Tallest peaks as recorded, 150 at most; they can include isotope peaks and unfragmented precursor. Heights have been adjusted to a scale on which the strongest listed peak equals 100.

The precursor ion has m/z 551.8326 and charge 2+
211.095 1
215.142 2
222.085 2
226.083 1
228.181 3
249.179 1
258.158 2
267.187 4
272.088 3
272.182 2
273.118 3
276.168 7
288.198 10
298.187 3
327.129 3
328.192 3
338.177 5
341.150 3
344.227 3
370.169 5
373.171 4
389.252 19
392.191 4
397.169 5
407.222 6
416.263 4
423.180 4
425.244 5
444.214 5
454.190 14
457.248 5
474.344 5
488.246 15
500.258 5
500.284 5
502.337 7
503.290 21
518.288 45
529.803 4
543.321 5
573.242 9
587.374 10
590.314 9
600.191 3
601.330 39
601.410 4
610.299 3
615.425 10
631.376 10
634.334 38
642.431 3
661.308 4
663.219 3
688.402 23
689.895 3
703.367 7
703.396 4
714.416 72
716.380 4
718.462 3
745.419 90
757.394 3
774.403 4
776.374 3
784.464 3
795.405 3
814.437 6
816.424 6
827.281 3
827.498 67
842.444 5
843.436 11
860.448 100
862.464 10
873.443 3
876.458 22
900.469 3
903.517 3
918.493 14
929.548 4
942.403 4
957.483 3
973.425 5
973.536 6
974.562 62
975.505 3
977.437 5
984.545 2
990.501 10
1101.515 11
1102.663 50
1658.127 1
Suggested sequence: KFILLTPDR, 95%
Modified residues: none | Molecular formula: C52H87N13O13 | Calculated monoisotopic mass: 1101.6546 Da | Share of listed intensity explained: 35% | Bonds covered: 5 of 8 | Protein: CKLF-like MARVEL transmembrane domain-containing protein 2B (Cmtm2b, Q9DAC0) | Protein positions: 163-171 | Observed mass: 1101.651 Da
Fragment annotation: 714.416: y(6) | 827.498: y(7) | 974.562: y(8) | 1102.663: prec | 601.330: y(5) | 389.252: b(3) | 488.246: y(4) | 615.425: b(5) | 502.337: b(4) | 276.168: b(2) | 370.169: y(3)-NH3 | 543.321: prec-NH3²⁺ | 474.344: a(4) | 273.118: y(2)-NH3 | 258.158: b(2)-H2O

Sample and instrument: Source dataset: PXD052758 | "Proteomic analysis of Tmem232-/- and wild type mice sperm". The sample was taken from Mus musculus. Digested with trypsin. Instrument used: timsTOF Pro. Multiply charged fragments may be listed at their singly charged m/z, since the data were charge-deconvoluted.